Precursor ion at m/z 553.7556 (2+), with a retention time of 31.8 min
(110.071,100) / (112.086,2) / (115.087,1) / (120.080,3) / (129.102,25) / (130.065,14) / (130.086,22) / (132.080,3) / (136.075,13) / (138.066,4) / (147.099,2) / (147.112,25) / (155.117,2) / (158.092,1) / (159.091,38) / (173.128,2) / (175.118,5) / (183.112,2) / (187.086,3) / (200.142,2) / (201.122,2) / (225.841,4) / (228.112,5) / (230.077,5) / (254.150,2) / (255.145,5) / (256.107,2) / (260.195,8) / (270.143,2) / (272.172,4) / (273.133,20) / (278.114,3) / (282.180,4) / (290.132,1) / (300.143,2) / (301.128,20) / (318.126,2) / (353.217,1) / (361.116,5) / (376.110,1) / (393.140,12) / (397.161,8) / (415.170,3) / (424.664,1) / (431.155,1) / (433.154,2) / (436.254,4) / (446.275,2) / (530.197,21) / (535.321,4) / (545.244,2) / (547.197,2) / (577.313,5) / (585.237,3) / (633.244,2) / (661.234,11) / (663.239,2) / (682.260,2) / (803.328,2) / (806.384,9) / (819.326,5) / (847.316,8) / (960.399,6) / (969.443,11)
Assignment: HYNDMWLK
Confidence: confident
Lower-ranked matches: none found
Chemical formula: C51H71N13O13S; Theoretical neutral mass: 1105.5015 Da; Intensity explained: 79%; Backbone bonds with an ion: 7 of 7; Source protein: Protein polybromo-1 (PBRM1, Q86U86); Cleavage: one end was not made by the enzyme
Peak assignments: 110.071 [imm(H)], 129.102 [y1-H2O], 130.086 [y1-NH3], 136.075 [imm(Y)], 147.112 [y1], 159.091 [imm(W)], 230.077 [int. ND], 260.195 [y2], 273.133 [a2], 278.114 [int. YN], 290.132 [int. MW-CO], 301.128 [b2], 318.126 [int. MW], 361.116 [int. NDM], 393.140 [int. YND], 397.161 [b3-H2O], 415.170 [b3], 433.154 [int. DMW], 446.275 [y3], 530.197 [b4], 545.244 [precursor-NH3²⁺], 547.197 [int. NDMW], 577.313 [y4], 633.244 [a5], 661.234 [b5], 806.384 [y6], 847.316 [b6], 960.399 [b7], 969.443 [y7]

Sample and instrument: Species: Homo sapiens. Experimental condition: strain: Expi293F; material: purified recombinant PBAF complex bound to acetylated nucleosome; treatment: DSS cross-linking with ADP-BeF3. The digestion used trypsin. For these measurements the instrument was Q Exactive and fragmentation was done by HCD.